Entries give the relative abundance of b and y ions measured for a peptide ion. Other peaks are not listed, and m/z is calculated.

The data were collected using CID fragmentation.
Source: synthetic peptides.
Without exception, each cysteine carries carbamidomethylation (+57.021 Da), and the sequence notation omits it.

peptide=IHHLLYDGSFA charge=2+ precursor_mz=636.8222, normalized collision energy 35
	237.123(11) "y2"
	251.150(4) "b2"
	324.155(1) "y3"
	381.177(5) "y4"
	388.209(5) "b3"
	389.224(4) "b6 2+"
	446.737(2) "b7 2+"
	475.248(3) "b8 2+"
	496.204(11) "y5"
	501.293(8) "b4"
	518.764(30) "b9 2+"
	580.280(18) "y10 2+"
	592.298(100) "b10 2+"
	614.377(39) "b5"
	659.267(19) "y6"
	772.351(6) "y7"
	777.441(27) "b6"
	885.435(3) "y8"
	892.468(21) "b7"
	949.489(4) "b8"
	1022.494(4) "y9"
	1036.521(28) "b9"

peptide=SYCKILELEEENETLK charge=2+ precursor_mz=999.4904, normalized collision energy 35
	361.245(4) "y3"
	411.133(9) "b3"
	490.287(3) "y4"
	539.228(8) "b4"
	604.330(13) "y5"
	652.312(44) "b5"
	733.373(15) "y6"
	765.396(31) "b6"
	794.427(12) "y13 2+"
	819.372(1) "b13 2+"
	862.415(35) "y7"
	869.896(2) "b14 2+"
	874.443(32) "y14 2+"
	894.439(31) "b7"
	926.438(3) "b15 2+"
	955.974(5) "y15 2+"
	991.458(28) "y8"
	1007.523(10) "b8"
	1104.542(67) "y9"
	1136.566(18) "b9"
	1233.584(62) "y10"
	1265.608(8) "b10"
	1346.669(100) "y11"
	1394.651(10) "b11"
	1459.753(43) "y12"
	1508.694(4) "b12"
	1587.848(7) "y13"
	1637.736(7) "b13"
	1738.784(4) "b14"
	1851.868(4) "b15"

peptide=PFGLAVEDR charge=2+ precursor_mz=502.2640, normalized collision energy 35
	175.119(5) "y1"
	245.128(22) "b2"
	290.146(15) "y2"
	302.150(14) "b3"
	415.234(21) "b4"
	419.188(14) "y3"
	453.738(3) "y8 2+"
	486.271(16) "b5"
	518.257(25) "y4"
	585.340(9) "b6"
	589.294(59) "y5"
	702.378(8) "y6"
	714.382(9) "b7"
	759.400(100) "y7"
	829.409(6) "b8"
	906.468(17) "y8"

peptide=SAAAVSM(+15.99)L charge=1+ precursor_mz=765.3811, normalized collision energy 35
	230.114(3) "b3"
	279.137(11) "y2"
	301.151(17) "b4"
	366.169(82) "y3"
	400.219(64) "b5"
	465.238(40) "y4"
	487.251(32) "b6"
	536.275(46) "y5"
	607.312(61) "y6"
	634.286(100) "b7"
	678.349(2) "y7"

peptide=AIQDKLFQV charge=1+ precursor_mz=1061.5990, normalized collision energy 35
	313.187(3) "b3"
	428.214(9) "b4"
	556.309(20) "b5"
	634.392(14) "y5"
	669.393(74) "b6"
	749.419(16) "y6"
	816.461(100) "b7"
	877.478(11) "y7"
	944.520(97) "b8"

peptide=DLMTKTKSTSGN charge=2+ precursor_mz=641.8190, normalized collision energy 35
	229.118(19) "b2"
	277.114(5) "y3"
	360.159(12) "b3"
	378.162(4) "y4"
	411.719(6) "y8 2+"
	453.242(6) "b8 2+"
	461.206(23) "b4"
	462.243(19) "y9 2+"
	465.194(10) "y5"
	503.766(4) "b9 2+"
	527.763(64) "y10 2+"
	547.282(3) "b10 2+"
	575.792(52) "b11 2+"
	584.306(100) "y11 2+"
	589.301(14) "b5"
	593.289(23) "y6"
	690.349(17) "b6"
	694.337(68) "y7"
	818.444(16) "b7"
	822.432(35) "y8"
	905.476(13) "b8"
	923.479(55) "y9"
	1006.524(9) "b9"
	1054.520(12) "y10"
	1093.556(3) "b10"
	1150.577(6) "b11"

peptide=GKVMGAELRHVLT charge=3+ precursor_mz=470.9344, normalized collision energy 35
	186.124(7) "b2"
	233.150(5) "y2"
	285.192(3) "b3"
	369.735(11) "y6 2+"
	393.713(14) "b8 2+"
	416.233(2) "b4"
	434.256(4) "y7 2+"
	498.285(6) "y9 2+"
	540.293(21) "b10 2+"
	544.291(2) "b6"
	563.805(22) "y10 2+"
	589.827(100) "b11 2+"
	613.340(66) "y11 2+"
	625.378(2) "y5"
	646.369(73) "b12 2+"
	673.334(3) "b7"
	738.462(1) "y6"

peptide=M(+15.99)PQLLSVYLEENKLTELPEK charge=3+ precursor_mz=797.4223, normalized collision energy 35
	243.650(1) "y4 2+"
	245.095(4) "b2"
	276.155(1) "y2"
	358.695(1) "y6 2+"
	373.208(30) "y3"
	479.284(3) "y8 2+"
	486.292(44) "y4"
	536.306(10) "y9 2+"
	599.322(8) "b5"
	600.827(9) "y10 2+"
	615.335(5) "y5"
	665.348(9) "y11 2+"
	686.354(5) "b6"
	716.383(23) "y6"
	721.891(10) "y12 2+"
	781.400(7) "b13 2+"
	785.423(55) "b7"
	803.422(12) "y13 2+"
	829.467(27) "y7"
	837.942(4) "b14 2+"
	852.956(24) "y14 2+"
	888.466(8) "b15 2+"
	896.472(96) "y15 2+"
	948.486(5) "b8"
	952.987(98) "b16 2+"
	957.562(7) "y8"
	1009.529(100) "b17 2+"
	1061.570(3) "b9"
	1071.604(7) "y9"
	1073.586(59) "y18 2+"
	1122.577(30) "b19 2+"
	1190.613(4) "b10"
	1200.647(4) "y10"
	1319.655(2) "b11"
	1329.690(4) "y11"
	1442.774(1) "y12"

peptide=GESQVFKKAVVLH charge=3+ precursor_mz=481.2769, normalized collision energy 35
	156.077(9) "y1"
	187.071(9) "b2"
	333.719(5) "y6 2+"
	368.229(5) "y3"
	467.298(14) "y4"
	471.300(14) "y8 2+"
	501.230(5) "b5"
	520.834(14) "y9 2+"
	538.335(14) "y5"
	584.864(14) "y10 2+"
	628.380(100) "y11 2+"
	643.877(27) "b12 2+"

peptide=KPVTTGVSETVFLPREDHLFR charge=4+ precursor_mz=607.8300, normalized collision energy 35
	286.669(1) "y4 2+"
	325.223(2) "b3"
	344.182(2) "y5 2+"
	385.724(1) "b8 2+"
	426.271(2) "b4"
	443.907(2) "y10 3+"
	450.245(1) "b9 2+"
	476.930(4) "y11 3+"
	486.754(6) "y7 2+"
	500.769(4) "b10 2+"
	510.612(9) "y12 3+"
	527.319(6) "b5"
	535.281(17) "y8 2+"
	538.307(1) "b15 3+"
	550.303(4) "b11 2+"
	553.626(3) "y13 3+"
	572.330(6) "y4"
	581.321(4) "b16 3+"
	582.637(15) "y14 3+"
	584.340(8) "b6"
	591.823(6) "y9 2+"
	619.663(1) "b17 3+"
	634.667(2) "y16 3+"
	665.357(100) "y10 2+"
	668.350(2) "y17 3+"
	680.380(1) "b13 2+"
	683.409(14) "b7"
	687.357(2) "y5"
	702.032(3) "y18 3+"
	703.044(3) "b19 3+"
	714.891(29) "y11 2+"
	728.906(2) "b14 2+"
	735.055(2) "y19 3+"
	752.067(3) "b20 3+"
	765.415(30) "y12 2+"
	767.406(14) "y20 3+"
	770.441(4) "b8"
	829.936(9) "y13 2+"
	871.478(2) "b16 2+"
	873.452(11) "y14 2+"
	899.483(5) "b9"
	1000.531(3) "b10"
	1002.021(2) "y17 2+"

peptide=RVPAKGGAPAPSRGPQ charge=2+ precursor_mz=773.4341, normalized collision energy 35
	244.129(6) "y2"
	256.177(8) "b2"
	301.151(4) "y3"
	424.267(7) "b4"
	440.735(5) "y9 2+"
	453.269(1) "b10 2+"
	457.252(3) "y4"
	497.757(2) "y11 2+"
	501.796(2) "b11 2+"
	544.284(3) "y5"
	545.312(5) "b12 2+"
	552.362(20) "b5"
	561.804(7) "y12 2+"
	597.323(2) "y13 2+"
	609.383(20) "b6"
	623.362(86) "b13 2+"
	641.337(20) "y6"
	645.849(26) "y14 2+"
	651.873(22) "b14 2+"
	666.405(9) "b7"
	695.383(16) "y15 2+"
	700.399(100) "b15 2+"
	712.374(4) "y7"
	737.442(38) "b8"
	809.426(54) "y8"
	834.494(6) "b9"
	880.464(12) "y9"
	905.532(77) "b10"
	937.485(15) "y10"
	994.506(48) "y11"
	1002.584(7) "b11"
	1089.616(7) "b12"
	1122.601(13) "y12"
	1193.639(3) "y13"
	1245.717(3) "b13"
	1290.691(98) "y14"
	1389.760(23) "y15"

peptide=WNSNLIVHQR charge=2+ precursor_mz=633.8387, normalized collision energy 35
	301.130(14) "b2"
	303.178(27) "y2"
	388.162(5) "b3"
	440.236(86) "y3"
	483.778(49) "y8 2+"
	502.204(16) "b4"
	539.305(100) "y4"
	540.799(32) "y9 2+"
	546.783(24) "b9 2+"
	615.289(41) "b5"
	652.389(68) "y5"
	728.373(16) "b6"
	765.473(24) "y6"
	827.441(8) "b7"
	879.516(24) "y7"
	964.500(27) "b8"
	966.548(57) "y8"
	1080.591(8) "y9"
	1092.558(16) "b9"